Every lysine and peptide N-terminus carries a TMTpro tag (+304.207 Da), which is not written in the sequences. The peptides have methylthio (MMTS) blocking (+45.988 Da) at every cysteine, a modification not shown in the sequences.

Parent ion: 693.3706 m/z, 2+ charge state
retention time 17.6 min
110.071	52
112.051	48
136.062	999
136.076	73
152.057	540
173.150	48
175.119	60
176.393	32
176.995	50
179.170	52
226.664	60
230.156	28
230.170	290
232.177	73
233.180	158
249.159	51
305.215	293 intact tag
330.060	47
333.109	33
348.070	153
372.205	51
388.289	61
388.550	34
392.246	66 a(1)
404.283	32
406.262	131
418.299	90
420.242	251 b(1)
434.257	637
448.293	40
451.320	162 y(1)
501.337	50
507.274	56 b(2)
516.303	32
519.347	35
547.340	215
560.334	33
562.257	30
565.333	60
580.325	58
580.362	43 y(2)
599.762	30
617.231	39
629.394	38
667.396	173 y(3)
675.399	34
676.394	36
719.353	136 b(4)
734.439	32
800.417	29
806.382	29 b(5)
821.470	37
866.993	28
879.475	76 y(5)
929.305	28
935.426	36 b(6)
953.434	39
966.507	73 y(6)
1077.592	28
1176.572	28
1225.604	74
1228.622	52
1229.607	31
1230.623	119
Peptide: DSPDSEK 95%
Modifications: only the fixed ones
Formula: C46[13C]14H98N10[15N]4O22
Error: -4.7 ppm
Bonds covered: 5 of 6
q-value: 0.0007
Protein match: Plakophilin-3 (PKP3, Q9Y446)
Species: Homo sapiens
Observed mass: 1384.727 Da
Order taken from the database: P3-D4

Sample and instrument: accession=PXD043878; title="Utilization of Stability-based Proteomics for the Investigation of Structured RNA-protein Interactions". Sample species: Homo sapiens. Recorded for this sample: strain: LNCaP; material: nuclear lysate. Proteolysis: trypsin. Instrument: Orbitrap Exploris 480, HCD.